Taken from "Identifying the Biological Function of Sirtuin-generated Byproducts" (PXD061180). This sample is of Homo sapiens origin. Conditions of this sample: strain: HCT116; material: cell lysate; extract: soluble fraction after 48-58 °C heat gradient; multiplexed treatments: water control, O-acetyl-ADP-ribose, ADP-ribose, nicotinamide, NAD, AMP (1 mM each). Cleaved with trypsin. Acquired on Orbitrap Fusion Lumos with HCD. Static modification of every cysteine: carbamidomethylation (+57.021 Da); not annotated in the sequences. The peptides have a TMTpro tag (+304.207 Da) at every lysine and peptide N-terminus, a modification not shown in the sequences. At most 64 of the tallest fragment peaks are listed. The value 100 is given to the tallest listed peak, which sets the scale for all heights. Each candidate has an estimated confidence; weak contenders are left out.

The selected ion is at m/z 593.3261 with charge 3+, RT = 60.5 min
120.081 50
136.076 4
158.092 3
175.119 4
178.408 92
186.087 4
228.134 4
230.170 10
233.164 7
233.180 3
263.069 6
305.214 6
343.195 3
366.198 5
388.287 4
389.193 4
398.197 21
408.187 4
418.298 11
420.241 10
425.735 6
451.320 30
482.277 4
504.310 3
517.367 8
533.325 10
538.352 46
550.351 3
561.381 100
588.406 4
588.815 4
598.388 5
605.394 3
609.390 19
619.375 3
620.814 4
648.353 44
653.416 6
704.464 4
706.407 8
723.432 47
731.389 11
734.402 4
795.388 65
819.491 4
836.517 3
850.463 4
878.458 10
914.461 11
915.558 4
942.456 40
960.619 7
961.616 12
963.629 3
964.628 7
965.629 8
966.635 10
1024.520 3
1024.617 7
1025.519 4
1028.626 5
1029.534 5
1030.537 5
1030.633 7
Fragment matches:
451.320  y1 +K
538.352  y2 +S
609.390  y3 +A
723.432  y4 +N
836.517  y5 +I
420.241  b1 +D
533.325  b2 +L
648.353  b3 +D
795.388  b4 +M(ox)
942.456  b5 +F
706.407  y4-NH3
819.491  y5-NH3
731.389  b4-CH4SO
878.458  b5-CH4SO
914.461  a5
158.092  int(NA-CO)
186.087  int(NA)
228.134  int(IN)
263.069  int(DM(ox))
120.081  immonium F
305.214  intact tag
Possible sequences:
1. DLDM(ox)FINASK - near certain, 99%
PTMs: oxidation on M4
Elemental formula: C66[13C]14H130N14[15N]4O24S
Precursor mass error: -0.7 ppm
Bond coverage: 9 of 9
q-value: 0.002
Protein match: Attractin (ATRN, O75882)
Order taken from the database: none